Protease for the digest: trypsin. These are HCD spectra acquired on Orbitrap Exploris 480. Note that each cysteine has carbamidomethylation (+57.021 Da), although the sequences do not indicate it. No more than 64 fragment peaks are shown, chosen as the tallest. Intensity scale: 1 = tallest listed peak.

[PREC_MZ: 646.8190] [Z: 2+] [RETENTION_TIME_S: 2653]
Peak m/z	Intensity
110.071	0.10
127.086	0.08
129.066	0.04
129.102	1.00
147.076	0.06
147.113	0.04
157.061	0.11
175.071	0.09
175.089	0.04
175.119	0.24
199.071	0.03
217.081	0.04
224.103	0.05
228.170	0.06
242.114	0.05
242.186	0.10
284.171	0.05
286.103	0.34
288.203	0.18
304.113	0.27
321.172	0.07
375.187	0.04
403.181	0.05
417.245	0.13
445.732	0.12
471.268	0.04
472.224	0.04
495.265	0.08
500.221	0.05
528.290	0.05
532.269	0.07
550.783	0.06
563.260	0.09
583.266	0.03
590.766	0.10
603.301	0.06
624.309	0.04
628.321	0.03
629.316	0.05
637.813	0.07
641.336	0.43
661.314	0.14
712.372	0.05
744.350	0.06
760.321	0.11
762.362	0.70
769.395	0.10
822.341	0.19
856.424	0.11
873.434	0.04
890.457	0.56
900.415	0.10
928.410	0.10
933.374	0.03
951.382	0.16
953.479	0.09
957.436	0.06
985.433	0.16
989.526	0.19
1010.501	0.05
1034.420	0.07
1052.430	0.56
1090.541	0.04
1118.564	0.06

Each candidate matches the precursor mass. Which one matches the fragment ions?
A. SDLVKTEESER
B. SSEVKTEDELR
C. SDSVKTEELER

B, that is, SSEVKTEDELR. The matched b and y ions number 2 for A, 15 for B and 3 for C.

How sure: very high
Peak identities: 175.12 y1 +R | 288.20 y2 +L | 417.25 y3 +E | 532.27 y4 +D | 661.31 y5 +E | 762.36 y6 +T | 890.46 y7 +K | 445.73 y7 2+ | 989.53 y8 +V | 495.27 y8 2+ | 1118.56 y9 +E | 603.30 y10 2+ +S | 175.07 b2 +SS | 304.11 b3 +E | 403.18 b4 +V | 873.43 y7-NH3 | 550.78 y9-H2O 2+ | 157.06 b2-H2O | 286.10 b3-H2O | 147.08 a2 | 375.19 a4 | 637.81 precursor-H2O 2+ | 199.07 internal SE-H2O | 217.08 internal SE | 228.17 internal VK